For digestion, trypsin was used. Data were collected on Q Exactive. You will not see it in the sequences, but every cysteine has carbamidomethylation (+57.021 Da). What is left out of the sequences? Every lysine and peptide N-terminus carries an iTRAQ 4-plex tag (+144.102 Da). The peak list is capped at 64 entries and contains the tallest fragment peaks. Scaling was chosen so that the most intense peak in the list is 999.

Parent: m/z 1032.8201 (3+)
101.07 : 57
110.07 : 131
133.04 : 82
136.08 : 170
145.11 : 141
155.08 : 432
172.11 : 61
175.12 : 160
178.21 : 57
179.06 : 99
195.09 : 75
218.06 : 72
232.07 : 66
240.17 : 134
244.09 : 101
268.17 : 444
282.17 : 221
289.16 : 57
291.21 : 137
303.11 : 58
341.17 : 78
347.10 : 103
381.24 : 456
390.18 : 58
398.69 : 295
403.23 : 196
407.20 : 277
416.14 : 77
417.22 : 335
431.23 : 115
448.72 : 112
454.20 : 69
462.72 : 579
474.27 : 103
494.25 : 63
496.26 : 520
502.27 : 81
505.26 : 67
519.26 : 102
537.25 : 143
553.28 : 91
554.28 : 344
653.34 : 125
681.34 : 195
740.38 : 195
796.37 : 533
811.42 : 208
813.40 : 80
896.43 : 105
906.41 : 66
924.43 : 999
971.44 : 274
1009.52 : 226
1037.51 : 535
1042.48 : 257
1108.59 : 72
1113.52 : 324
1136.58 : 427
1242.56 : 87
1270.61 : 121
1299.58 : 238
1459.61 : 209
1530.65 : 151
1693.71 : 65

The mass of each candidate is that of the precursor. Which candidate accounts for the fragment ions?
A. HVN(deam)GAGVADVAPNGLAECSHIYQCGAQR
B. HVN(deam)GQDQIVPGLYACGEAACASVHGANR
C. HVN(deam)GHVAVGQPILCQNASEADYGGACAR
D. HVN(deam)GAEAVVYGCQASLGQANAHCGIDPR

Candidate B. b and y ion matches: 9 for A, 28 for B, 5 for C and 5 for D.

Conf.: 0.99
Ions assigned: 924.43 is b7 | 462.72 is b7 2+ | 1037.51 is b8 | 796.37 is b6 | 496.26 is b3 | 381.24 is b2 | 268.17 is int. PGL | 155.08 is int. PG | 1136.58 is b9 | 554.28 is y5 | 417.22 is y4 | 1113.52 is y11 | 398.69 is b6 2+ | 971.44 is y9 | 1042.48 is y10 | 1299.58 is y13 | 1009.52 is a8 | 282.17 is b1 | 1459.61 is y14 | 811.42 is y8 | 681.34 is b5 | 740.38 is y7 | 136.08 is immonium Y | 175.12 is y1 | 1530.65 is y15 | 537.25 is y5-NH3 | 145.11 is whole tag | 110.07 is immonium H | 653.34 is y6 | 431.23 is int. PGLY | 896.43 is a7 | 347.10 is int. CGE | 519.26 is b8 2+ | 244.09 is int. QD | 553.28 is b4 | 1242.56 is y12 | 133.04 is immonium C(cam) | 502.27 is int. PGLYA | 341.17 is b5 2+ | 416.14 is int. N(deam)GQD | 195.09 is int. HG | 218.06 is int. CG | 1108.59 is a9 | 454.20 is b7-NH3 2+ | 232.07 is int. AC | 906.41 is b7-H2O | 1693.71 is y16 | 303.11 is int. AAC | 390.18 is b6-NH3 2+ | 101.07 is immonium Q | 289.16 is y2